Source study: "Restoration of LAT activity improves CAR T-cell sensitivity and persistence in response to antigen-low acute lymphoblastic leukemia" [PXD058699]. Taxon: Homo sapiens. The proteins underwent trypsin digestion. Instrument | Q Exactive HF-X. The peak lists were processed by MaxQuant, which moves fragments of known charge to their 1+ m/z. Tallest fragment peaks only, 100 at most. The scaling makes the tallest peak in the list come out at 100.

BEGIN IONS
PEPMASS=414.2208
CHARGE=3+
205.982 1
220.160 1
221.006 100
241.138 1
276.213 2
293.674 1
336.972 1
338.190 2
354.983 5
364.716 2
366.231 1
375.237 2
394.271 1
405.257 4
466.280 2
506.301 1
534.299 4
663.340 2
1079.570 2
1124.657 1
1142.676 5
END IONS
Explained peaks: b2 +R[+6.0201]I at 276.213, b3 +E at 405.257, b4 +E at 534.299, b5 +E at 663.340, y2-H3PO4 at 220.160, a4 at 506.301
Candidate sequences:
* R[+6.0201]IEEEQK[+4.0251]S[+79.9663]K[+4.0251], probability 90%
Molecular formula: C41[13C]6H76[2H]8N15O21P | Precursor neutral mass: 1239.641 Da | Order not fixed by the main ion series: R1-I2, Q6-K9